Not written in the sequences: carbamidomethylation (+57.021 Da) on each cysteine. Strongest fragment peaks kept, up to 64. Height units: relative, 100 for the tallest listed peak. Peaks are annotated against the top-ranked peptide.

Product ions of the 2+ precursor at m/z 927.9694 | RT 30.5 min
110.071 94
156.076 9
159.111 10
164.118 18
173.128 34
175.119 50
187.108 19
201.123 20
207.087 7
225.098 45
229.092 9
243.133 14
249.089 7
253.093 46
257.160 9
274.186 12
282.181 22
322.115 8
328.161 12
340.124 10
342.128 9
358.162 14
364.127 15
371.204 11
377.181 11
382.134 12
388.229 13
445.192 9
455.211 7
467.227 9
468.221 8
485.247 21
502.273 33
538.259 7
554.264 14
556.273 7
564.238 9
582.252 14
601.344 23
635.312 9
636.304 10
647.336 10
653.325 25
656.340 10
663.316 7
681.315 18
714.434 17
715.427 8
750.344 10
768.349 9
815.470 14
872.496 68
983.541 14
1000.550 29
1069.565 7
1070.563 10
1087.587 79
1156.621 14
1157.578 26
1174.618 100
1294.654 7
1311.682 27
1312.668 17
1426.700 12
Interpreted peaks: y1 +R at 175.119, y2 +V at 274.186, y3 +N at 388.229, y4 +N at 502.273, y5 +V at 601.344, y6 +L at 714.434, y7 +T at 815.470, y8 +G at 872.496, y9 +Q at 1000.550, y10 +S at 1087.587, y11 +S at 1174.618, y12 +H at 1311.682, y12²⁺ at 656.340, y13 +D at 1426.700, b2 +VS at 187.108, b6 at 681.315, b7 +S at 768.349, y2-NH3 at 257.160, y3-NH3 at 371.204, y4-NH3 at 485.247, y9-NH3 at 983.541, y10-H2O at 1069.565, y10-NH3 at 1070.563, y11-H2O at 1156.621, y11-NH3 at 1157.578, y12-NH3 at 1294.654, y12-H2O²⁺ at 647.336, b3-H2O at 282.181, b6-H2O at 663.316, b7-H2O at 750.344, a2 at 159.111, a6 at 653.325, SL-CO internal at 173.128, SL internal at 201.123, HS-H2O internal at 207.087, HS internal at 225.098, NN internal at 229.092, LE internal at 243.133, DH internal at 253.093, DHS-H2O internal at 322.115, VNN internal at 328.161, DHS internal at 340.124, LED internal at 358.162, EDH-H2O internal at 364.127, EDH internal at 382.134, SLED internal at 445.192, imm(H) at 110.071
Best hit: VSLEDHSSQGTLVNNVR [99%]
Modified residues: none; Molecular formula: C76H127N25O29; Precursor mass error: +0.6 ppm; Intensity explained: 86%; Bond coverage: 14 of 16; Neutral mass: 1853.924 Da; Order taken from the database: V1-S2, L3-E4

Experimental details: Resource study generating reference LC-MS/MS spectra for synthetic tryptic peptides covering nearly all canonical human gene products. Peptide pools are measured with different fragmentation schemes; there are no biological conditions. The peptide ions were fragmented by HCD. Origin: chemical peptide synthesis.